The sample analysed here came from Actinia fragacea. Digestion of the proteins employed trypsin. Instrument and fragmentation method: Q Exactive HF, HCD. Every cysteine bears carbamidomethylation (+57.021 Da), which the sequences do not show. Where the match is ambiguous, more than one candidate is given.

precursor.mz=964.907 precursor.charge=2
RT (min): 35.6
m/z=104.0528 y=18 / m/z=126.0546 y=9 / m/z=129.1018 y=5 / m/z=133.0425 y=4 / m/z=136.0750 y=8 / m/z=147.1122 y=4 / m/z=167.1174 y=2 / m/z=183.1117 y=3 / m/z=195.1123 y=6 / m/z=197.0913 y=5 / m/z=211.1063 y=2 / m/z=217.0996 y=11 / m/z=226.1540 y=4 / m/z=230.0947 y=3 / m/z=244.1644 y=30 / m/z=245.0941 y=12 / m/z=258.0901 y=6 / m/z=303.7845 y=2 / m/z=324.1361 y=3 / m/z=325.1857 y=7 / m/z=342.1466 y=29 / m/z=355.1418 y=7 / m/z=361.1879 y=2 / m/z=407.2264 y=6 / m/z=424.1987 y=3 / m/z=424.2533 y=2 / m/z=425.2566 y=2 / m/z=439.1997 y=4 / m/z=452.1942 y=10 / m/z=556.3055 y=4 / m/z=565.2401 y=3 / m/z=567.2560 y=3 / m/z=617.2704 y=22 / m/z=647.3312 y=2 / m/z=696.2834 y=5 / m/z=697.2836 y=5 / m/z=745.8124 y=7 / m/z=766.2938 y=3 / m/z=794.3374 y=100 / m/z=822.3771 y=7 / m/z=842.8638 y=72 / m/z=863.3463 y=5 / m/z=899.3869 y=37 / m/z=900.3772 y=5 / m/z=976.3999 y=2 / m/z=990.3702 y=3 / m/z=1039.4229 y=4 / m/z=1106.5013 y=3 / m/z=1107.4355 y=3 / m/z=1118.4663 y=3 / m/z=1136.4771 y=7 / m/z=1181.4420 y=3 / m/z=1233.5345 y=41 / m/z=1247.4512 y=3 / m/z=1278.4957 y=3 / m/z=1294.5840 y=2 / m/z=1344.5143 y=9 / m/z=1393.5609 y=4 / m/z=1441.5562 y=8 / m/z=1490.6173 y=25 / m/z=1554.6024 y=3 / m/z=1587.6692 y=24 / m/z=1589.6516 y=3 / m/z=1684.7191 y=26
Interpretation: M[Oxidation]PPPPCPPGCPSACYPK
Reliability: strong, 90%
Other possibilities: MP[Oxidation]PPPCPPGCPSACYPK (very weak, 5%)
Calculated mass: 1927.8089 Da
Explained intensity: 80%
Cleavages seen: 12 of 16
Protein match: Leucine-rich repeat extensin-like protein 3 (LOC116296498, A0A6P8I6N5)
Protein positions: 107-123
Residues the ladder does not order: M1-P2, G9-C10, P11-A13
Annotation, taking the likeliest candidate: 147.1122 is y1 +K, 244.1644 is y2 +P, 407.2264 is y3 +Y, 567.2560 is y4 +C, 822.3771 is y7 +PSA, 1039.4229 is y9 +GC, 1136.4771 is y10 +P, 1233.5345 is y11 +P, 617.2704 is y11 2+, 1393.5609 is y12 +C, 697.2836 is y12 2+, 1490.6173 is y13 +P, 745.8124 is y13 2+, 1587.6692 is y14 +P, 794.3374 is y14 2+, 1684.7191 is y15 +P, 842.8638 is y15 2+, 245.0941 is b2 +M[Oxidation]P, 342.1466 is b3 +P, 439.1997 is b4 +P, 696.2834 is b6 +PC, 1107.4355 is b10, 129.1018 is y1-H2O, 226.1540 is y2-H2O, 1118.4663 is y10-H2O, 324.1361 is b3-H2O, 217.0996 is a2, 167.1174 is int. PP-CO, 195.1123 is int. PP, 230.0947 is int. PC-CO, 258.0901 is int. PC, 355.1418 is int. PPC, 452.1942 is int. PPPC, 104.0528 is immonium M, 133.0425 is immonium C(cam), 136.0750 is immonium Y